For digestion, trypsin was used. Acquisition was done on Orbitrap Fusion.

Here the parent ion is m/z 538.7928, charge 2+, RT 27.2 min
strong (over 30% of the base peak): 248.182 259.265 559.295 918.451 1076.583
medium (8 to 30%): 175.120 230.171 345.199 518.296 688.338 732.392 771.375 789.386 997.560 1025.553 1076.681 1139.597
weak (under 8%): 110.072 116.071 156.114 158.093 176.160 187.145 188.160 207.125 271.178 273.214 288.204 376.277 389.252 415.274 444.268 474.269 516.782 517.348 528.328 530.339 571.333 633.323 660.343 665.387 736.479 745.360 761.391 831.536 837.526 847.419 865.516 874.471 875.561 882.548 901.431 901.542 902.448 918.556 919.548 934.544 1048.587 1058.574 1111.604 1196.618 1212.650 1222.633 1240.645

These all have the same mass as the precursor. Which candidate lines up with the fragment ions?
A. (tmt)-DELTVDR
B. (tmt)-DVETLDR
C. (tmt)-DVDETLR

C

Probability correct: 0.99
Fragment annotation:
175.120 → y1
288.204 → y2
389.252 → y3
518.296 → y4
633.323 → y5
732.392 → y6
345.199 → b1
444.268 → b2
559.295 → b3
688.338 → b4
789.386 → b5
158.093 → y1-NH3
271.178 → y2-NH3
771.375 → b5-H2O
660.343 → a4
761.391 → a5
1076.583 → p
230.171 → cleaved tag